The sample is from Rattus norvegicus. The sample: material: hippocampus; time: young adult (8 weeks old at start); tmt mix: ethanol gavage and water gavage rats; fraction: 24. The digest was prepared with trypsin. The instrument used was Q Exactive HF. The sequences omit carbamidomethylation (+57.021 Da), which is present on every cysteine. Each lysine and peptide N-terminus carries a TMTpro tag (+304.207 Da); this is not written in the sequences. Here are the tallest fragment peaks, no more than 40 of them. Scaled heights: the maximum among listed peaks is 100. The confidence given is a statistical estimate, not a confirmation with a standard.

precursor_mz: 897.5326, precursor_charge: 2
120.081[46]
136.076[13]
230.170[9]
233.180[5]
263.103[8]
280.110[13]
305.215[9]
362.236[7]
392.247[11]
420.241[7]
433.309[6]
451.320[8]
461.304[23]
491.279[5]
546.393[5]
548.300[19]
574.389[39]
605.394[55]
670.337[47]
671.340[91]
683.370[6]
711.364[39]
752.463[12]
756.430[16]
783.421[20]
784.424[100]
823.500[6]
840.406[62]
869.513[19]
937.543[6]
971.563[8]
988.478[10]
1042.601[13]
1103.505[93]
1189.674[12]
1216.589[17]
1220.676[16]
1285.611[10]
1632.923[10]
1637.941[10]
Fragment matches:
  605.394 y3
  120.081 immonium F
  574.389 b3
  461.304 b2
  1220.676 y8
  1042.601 b7
  752.463 y4
  1189.674 b8
  305.215 tag ion
  451.320 y1
  971.563 b6
  362.236 b1
  823.500 y5
  433.309 a2
  937.543 y6
  546.393 a3
Interpretation: GVLPWNAFPGK, 99%
Modified residues: only the fixed ones
Molecular formula: C74[13C]14H134N16[15N]4O19
Error: +1.2 ppm
Explained intensity: 30%
Bond coverage: 8 of 10
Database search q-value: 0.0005
Order not shown by the fragments: P4-W5, P9-G10